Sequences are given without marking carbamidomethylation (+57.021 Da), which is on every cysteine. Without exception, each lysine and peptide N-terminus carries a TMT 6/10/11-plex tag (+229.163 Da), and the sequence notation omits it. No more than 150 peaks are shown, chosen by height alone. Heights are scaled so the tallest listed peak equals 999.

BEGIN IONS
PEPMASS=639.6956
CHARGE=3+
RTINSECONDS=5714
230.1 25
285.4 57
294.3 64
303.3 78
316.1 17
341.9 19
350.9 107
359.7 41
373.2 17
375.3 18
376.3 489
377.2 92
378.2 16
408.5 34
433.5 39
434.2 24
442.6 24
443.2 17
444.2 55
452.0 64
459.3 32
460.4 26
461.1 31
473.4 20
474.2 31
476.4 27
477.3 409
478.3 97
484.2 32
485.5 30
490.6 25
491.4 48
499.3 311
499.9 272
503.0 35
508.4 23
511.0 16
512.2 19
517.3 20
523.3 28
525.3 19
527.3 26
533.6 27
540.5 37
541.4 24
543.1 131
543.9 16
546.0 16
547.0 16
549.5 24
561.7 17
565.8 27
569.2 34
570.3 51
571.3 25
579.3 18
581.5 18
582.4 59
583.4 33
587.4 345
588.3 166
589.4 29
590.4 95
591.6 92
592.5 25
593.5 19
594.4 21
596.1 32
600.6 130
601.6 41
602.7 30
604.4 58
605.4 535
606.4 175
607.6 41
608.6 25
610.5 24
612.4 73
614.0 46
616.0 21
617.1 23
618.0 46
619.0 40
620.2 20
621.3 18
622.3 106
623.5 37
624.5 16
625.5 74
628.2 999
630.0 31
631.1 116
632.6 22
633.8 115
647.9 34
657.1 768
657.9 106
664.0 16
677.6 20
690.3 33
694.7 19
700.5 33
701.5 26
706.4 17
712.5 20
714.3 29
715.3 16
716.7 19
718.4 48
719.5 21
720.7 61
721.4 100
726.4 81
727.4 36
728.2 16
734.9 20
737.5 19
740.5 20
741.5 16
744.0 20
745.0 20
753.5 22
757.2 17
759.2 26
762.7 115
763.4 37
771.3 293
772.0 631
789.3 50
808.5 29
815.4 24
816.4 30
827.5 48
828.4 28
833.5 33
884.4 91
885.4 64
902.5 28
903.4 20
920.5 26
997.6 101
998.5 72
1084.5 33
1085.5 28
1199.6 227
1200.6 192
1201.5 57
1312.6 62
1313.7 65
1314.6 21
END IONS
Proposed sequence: YFWTGLSDIQTK (confidence 0.99)
Matched intensity: 47%
Bonds covered: 9 of 11
From protein: Macrophage mannose receptor 1 (MRC1, P22897)
Position in protein: 562-573
Stretches of unproven order: Y1-W3
Peak identities: y1 376.3; y1 13C 377.2; y2-H2O 459.3; y2 477.3; y2 13C 478.3; b6++ 499.3; b7++ 543.1; y3-H2O or y9-H2O++ 587.4; b8++ 600.6; y3 605.4; y3 13C 606.4; prec-H2O+++ 633.8; b9++ 657.1; y4-H2O 700.5; y4 718.4; y4 13C 719.5; b3 726.4; b3 13C 727.4; b11-H2O++ or y11++ 762.7; b11++ 771.3; y5-H2O 815.4; b4 827.5; b4 13C 828.4; y5 833.5; b5 884.4; b5 13C 885.4; y6 920.5; b6 997.6; b6 13C 998.5; b7 1084.5; b7 13C 1085.5; b8 1199.6; b8 13C 1200.6; b9 1312.6

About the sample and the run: Organism: Homo sapiens. The protease used was trypsin. Instrument = Orbitrap Fusion Lumos; fragmentation = CID. Fragments were measured at unit resolution, so match them within 0.5 m/z.